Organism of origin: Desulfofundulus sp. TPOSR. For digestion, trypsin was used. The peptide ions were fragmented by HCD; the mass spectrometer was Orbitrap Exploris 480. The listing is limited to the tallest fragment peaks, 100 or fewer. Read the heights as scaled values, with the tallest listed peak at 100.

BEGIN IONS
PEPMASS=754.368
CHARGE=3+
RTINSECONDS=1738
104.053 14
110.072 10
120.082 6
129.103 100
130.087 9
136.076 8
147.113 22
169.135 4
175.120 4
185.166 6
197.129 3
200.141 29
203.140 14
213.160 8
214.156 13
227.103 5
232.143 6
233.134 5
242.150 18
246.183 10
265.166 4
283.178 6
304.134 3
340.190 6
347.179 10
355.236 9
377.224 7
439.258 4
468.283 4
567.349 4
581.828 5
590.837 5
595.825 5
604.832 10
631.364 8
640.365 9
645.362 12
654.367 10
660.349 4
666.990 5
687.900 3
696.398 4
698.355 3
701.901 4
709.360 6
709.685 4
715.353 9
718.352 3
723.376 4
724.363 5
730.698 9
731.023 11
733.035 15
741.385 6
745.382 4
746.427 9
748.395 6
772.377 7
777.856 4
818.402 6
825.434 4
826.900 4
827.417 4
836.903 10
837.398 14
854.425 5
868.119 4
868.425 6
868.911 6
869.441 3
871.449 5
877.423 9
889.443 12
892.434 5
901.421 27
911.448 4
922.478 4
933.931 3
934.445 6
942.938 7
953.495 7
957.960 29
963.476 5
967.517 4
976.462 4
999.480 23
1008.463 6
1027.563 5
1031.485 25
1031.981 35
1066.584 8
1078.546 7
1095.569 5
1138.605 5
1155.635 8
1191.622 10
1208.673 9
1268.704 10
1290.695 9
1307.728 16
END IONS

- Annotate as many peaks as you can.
  104.053: immonium M, 120.082: immonium F, 129.103: y1-H2O, 130.087: y1-NH3, 136.076: immonium Y, 147.113: y1, 200.141: b2, 246.183: y2, 283.178: b3-CH4SO, 304.134: int ATM, 347.179: b3, 377.224: y3, 715.353: y12++, 718.352: b6, 733.035: parent-CH4SO+++, 772.377: y13++, 826.900: b14++, 827.417: y7, 836.903: y14++, 837.398: y14++ iso1, 868.425: b15-H2O++, 868.911: b15-NH3++, 877.423: b15++, 901.421: y15++, 911.448: b8-H2O, 933.931: b16-H2O++, 942.938: b16++, 957.960: y16++, 999.480: y17-CH4SO++, 1008.463: b17++, 1031.485: y17++, 1031.981: y17++ iso1

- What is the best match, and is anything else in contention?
  AKM[+15.9949]IEENPAYRDFATMMVK (confident)

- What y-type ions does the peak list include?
  y1, y2, y3, y7, y12, y13, y14, y15, y16 and y17.

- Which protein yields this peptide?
  Formate--tetrahydrofolate ligase (fhs, A0A1M6DXT7, Desulfofundulus thermosubterraneus), residues 499 to 517.

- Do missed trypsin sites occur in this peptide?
  Missed cleavage count: 2; located after K2 and R11.